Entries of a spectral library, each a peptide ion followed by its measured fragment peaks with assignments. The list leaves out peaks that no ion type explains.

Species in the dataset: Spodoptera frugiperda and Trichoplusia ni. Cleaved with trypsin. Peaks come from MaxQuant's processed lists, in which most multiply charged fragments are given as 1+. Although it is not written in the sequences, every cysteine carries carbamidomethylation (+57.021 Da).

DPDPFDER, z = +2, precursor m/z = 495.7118
{120.081, 28} imm. F, {158.092, 5} y1-NH3+, {175.119, 35} y1+, {185.092, 46} a2+
{195.076, 6} b2-H2O+, {213.087, 44} b2+, {217.082, 57} internal DE-CO, {245.077, 38} internal DE
{304.161, 71} y2+, {310.104, 9} b3-H2O+, {328.114, 16} b3+, {360.155, 9} internal DPF
{419.188, 11} y3+, {566.257, 13} y4+, {646.283, 5} y5-NH3+, {663.310, 100} y5+
{778.336, 8} y6+
Conf.: high

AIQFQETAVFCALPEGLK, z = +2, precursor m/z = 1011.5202
{120.081, 12} imm. F, {129.102, 6} y1-H2O+, {130.086, 4} y1-NH3+, {147.113, 8} y1+
{157.133, 27} a2+, {183.149, 4} internal LP-CO, {185.128, 22} b2+, {211.144, 5} internal LP
{227.102, 7} internal PE, {242.149, 6} internal IQ, {248.139, 7} internal QF-CO, {276.133, 15} internal QF
{284.124, 13} internal PEG, {296.161, 12} b3-NH3+, {313.187, 38} b3+, {317.218, 17} y3+
{359.154, 4} internal QET, {379.143, 8} internal FCA, {387.164, 10} internal FQE-H2O, {397.207, 13} internal LPEG
{404.192, 5} internal QFQ, {405.179, 4} internal FQE, {460.256, 6} b4+, {492.229, 4} internal FCAL
{525.305, 6} y5-H2O+, {543.313, 100} y5+, {656.397, 11} y6+, {727.438, 7} y7+
{887.464, 12} y8+, {1034.532, 23} y9+, {1133.596, 12} y10+, {1204.638, 8} y11+
{1305.684, 9} y12+, {1434.728, 7} y13+
Conf.: high